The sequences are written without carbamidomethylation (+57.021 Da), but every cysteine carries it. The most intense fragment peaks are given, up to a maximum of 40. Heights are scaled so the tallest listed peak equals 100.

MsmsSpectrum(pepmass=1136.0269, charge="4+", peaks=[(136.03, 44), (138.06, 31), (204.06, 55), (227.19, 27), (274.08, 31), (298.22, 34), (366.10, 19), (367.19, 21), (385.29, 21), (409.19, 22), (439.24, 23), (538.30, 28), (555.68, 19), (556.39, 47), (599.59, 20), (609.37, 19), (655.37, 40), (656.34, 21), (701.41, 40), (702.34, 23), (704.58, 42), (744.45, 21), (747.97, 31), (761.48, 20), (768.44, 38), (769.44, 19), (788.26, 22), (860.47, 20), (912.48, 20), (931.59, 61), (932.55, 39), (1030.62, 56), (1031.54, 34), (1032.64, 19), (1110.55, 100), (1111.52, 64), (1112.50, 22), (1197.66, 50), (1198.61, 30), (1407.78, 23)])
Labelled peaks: none
Peptide: no reliable match
Precursor neutral mass: 4540.078 Da

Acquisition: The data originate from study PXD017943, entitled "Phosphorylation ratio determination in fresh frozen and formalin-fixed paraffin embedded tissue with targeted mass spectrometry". The sample material stems from Homo sapiens. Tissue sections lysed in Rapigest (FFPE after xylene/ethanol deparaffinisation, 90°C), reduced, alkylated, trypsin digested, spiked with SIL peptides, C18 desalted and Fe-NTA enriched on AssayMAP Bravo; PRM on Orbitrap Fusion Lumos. The sample: material: formalin-fixed paraffin-embedded brain tissue; clinical group: normal brain. Spectra were acquired on Orbitrap Fusion Lumos. Fragment masses are of low resolution, good to about 0.5 m/z.